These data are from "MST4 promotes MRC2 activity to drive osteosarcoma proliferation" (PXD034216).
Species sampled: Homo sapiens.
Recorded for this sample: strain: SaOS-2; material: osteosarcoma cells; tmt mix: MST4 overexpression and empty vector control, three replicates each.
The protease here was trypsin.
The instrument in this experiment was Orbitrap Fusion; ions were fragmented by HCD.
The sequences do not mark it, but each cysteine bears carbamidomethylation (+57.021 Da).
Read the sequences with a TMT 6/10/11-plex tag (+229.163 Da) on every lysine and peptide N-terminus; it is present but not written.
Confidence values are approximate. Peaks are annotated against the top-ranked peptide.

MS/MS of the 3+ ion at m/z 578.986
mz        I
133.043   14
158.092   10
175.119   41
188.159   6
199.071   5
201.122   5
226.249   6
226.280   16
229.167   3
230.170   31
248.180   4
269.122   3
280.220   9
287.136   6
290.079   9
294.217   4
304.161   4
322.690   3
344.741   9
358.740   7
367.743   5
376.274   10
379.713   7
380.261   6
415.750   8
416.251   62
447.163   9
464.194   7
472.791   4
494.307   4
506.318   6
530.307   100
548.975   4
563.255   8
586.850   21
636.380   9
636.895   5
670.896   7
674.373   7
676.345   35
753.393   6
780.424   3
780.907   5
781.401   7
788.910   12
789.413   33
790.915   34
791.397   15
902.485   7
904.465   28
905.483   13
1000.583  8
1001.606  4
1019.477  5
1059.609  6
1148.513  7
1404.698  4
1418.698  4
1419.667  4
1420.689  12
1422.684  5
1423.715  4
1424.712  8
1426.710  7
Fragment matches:
| m/z | ion |
|---|---|
| 133.043 | Imm-C(cam) |
| 158.092 | y1-NH3 |
| 175.119 | y1 |
| 230.170 | whole tag |
| 287.136 | y2-NH3 |
| 290.079 | internal CE |
| 294.217 | b1^2 |
| 304.161 | y2 |
| 358.740 | b2^2 |
| 416.251 | b3^2 |
| 447.163 | y3-NH3 |
| 464.194 | y3 |
| 472.791 | b4^2 |
| 530.307 | b5^2 |
| 563.255 | y4 |
| 586.850 | b6^2 |
| 636.380 | b7^2 |
| 676.345 | y5 |
| 780.907 | b9^2 |
| 904.465 | y7 |
| 1019.477 | y8 |
| 1059.609 | b5 |
| 1148.513 | y9 |
Best hit: KEDLDIVCER
Chance of being right: 99%
Molecular formula: C68[13C]8H129N17[15N]2O24S
Calculated mass: 1733.9388 Da
Explained intensity: 57%
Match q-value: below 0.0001
Organism: Homo sapiens
Residues the ladder does not order: none